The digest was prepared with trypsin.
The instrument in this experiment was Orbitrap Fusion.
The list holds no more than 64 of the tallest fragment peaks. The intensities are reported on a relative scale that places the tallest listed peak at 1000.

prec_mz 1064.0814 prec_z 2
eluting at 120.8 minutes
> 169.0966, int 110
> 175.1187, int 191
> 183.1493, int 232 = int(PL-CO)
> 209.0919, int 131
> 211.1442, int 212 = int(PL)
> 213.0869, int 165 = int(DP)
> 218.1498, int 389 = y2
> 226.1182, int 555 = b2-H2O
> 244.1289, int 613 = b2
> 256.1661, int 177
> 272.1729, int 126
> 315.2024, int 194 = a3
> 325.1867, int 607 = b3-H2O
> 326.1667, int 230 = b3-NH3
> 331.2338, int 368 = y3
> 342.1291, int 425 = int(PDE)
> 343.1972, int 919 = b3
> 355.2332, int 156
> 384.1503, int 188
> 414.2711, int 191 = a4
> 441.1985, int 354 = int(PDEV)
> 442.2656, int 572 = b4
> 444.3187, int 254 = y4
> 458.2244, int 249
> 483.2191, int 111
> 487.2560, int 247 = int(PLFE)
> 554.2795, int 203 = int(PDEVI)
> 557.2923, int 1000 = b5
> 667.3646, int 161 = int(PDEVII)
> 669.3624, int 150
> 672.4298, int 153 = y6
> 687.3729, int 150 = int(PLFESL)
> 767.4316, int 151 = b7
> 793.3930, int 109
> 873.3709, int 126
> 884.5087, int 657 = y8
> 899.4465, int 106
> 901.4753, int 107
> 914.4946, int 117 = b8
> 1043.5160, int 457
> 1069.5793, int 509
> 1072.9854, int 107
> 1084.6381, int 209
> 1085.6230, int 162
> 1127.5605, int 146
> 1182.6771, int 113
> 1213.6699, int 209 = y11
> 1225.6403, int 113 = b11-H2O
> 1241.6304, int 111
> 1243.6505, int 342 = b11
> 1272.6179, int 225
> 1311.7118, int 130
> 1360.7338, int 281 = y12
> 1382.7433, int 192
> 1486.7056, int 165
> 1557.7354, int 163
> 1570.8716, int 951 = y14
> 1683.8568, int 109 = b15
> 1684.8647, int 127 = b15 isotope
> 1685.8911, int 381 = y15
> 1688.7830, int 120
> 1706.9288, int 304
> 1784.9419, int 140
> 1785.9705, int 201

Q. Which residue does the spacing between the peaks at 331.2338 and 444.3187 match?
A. Subtraction gives 113.0849, which matches the residue mass of leucine or isoleucine (L/I) (113.0841).

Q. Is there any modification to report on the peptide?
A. No, none to report.

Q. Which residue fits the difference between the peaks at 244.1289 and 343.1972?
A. The match is valine (V): gap 99.0683, residue mass 99.0684.

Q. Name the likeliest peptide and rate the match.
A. DKVVDPLFESLPDEVIIAK
Conf.: very high, 99%

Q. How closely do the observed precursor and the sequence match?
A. Referenced to the computed m/z of 1064.0828, the error is -1.3 ppm.

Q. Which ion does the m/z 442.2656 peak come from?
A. That's b4 at m/z 442.2656, in other words the first 4 residues (DKVV), charge 1+.

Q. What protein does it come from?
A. Formate dehydrogenase, alpha subunit, putative (SPO1796, Q5LSH2, Ruegeria pomeroyi), residues 555 to 573.